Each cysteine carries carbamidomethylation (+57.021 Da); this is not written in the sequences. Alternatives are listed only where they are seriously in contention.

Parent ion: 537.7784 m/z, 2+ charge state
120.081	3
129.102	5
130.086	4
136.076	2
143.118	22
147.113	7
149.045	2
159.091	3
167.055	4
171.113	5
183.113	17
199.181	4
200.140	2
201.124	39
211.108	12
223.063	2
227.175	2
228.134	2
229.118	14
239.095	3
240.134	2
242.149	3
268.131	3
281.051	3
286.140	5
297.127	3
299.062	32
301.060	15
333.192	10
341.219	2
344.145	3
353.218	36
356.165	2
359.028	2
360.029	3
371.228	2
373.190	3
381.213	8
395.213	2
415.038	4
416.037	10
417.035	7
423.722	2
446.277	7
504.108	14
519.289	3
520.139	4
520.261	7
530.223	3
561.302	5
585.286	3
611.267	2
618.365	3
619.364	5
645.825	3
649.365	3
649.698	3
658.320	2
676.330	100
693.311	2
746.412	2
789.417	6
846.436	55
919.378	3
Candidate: EVGIN[+0.9840]DLWK, probability 99%
Precursor neutral mass: 1073.542 Da
Marked peaks:
y5: 676.330
y7: 846.436
a2: 201.124
int(GI-CO): 143.118
b2: 229.118
b2-H2O: 211.108
y2: 333.192
b4-H2O: 381.213
y1: 147.113
y3: 446.277
y6: 789.417
y4: 561.302
b3: 286.140
int(GI): 171.113
y1-H2O: 129.102
y1-NH3: 130.086
immonium W: 159.091
int(IN[+0.9840]D): 344.145
b3-H2O: 268.131
int(N[+0.9840]DLW): 530.223
y6++: 395.213
b6-H2O: 611.267
y7++: 423.722
y5-H2O: 658.320

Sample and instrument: The biological source of the sample is Homo sapiens. Ion dissociation was performed by HCD.